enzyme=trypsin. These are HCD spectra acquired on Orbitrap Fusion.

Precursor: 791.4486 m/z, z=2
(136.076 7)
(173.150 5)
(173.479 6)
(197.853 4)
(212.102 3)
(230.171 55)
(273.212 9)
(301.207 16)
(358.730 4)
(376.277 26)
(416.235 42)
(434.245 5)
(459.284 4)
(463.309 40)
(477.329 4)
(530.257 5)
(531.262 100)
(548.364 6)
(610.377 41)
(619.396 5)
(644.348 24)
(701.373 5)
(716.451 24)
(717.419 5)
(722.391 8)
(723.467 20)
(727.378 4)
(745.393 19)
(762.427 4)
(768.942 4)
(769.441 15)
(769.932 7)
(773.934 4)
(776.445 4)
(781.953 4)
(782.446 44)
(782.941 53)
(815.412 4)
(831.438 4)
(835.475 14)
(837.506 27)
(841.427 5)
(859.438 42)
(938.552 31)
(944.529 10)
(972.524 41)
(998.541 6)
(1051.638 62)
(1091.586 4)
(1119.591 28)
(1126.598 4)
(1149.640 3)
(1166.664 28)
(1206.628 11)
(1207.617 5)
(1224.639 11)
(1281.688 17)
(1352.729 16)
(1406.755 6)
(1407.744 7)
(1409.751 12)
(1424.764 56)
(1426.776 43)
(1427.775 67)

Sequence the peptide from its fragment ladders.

A neutral mass of 1580.883 Da follows from the precursor at m/z 791.4486 with charge 2+.

y series read C-terminus first; origin at water plus a proton (19.018):
y1 376.277: +357.259 = K(+229.16)
y2 463.309: +87.032 = S
y3 610.377: +147.068 = F
y4 723.467: +113.090 = L/I
y5 837.506: +114.039 = N
y6 938.552: +101.046 = T
y7 1051.638: +113.086 = L/I
y8 1166.664: +115.026 = D
y9 1281.688: +115.024 = D
What is left from the last y ion to MH+: 300.20 = A with the terminal +229.16

b series, read from the N-terminus, beginning at a proton (1.007):
b1 301.207: +300.200 = A with the terminal +229.16
b2 416.235: +115.028 = D
b3 531.262: +115.027 = D
b4 644.348: +113.086 = L/I
b5 745.393: +101.045 = T
b6 859.438: +114.045 = N
b7 972.524: +113.086 = L/I
b8 1119.591: +147.067 = F
b9 1206.628: +87.037 = S
From the end of the b ladder to the whole peptide (MH+, less water): 357.25 = K(+229.16)

Matched peptide: [TMT6plex]-ADDLTNLFSK[TMT6plex]. Calculated mass: 1580.882 Da. The steps do not tell L from I, so the letters chosen there are not shown by the ladders.

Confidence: firm, 99%
Fragment ions: b3 (531.26) | y7 (1051.64) | whole tag (230.17) | precursor-NH3++ (782.94) | precursor-H2O++ (782.45) | b2 (416.24) | b6 (859.44) | y3 (610.38) | b7 (972.52) | y2 (463.31) | y6 (938.55) | y8 (1166.66) | b8 (1119.59) | y5 (837.51) | y1 (376.28) | b4 (644.35) | y4 (723.47) | b5 (745.39) | y9 (1281.69) | b1 (301.21) | b9 (1206.63) | a7 (944.53) | a1 (273.21) | b6-H2O (841.43) | a6 (831.44) | b5-H2O (727.38) | y8-NH3 (1149.64)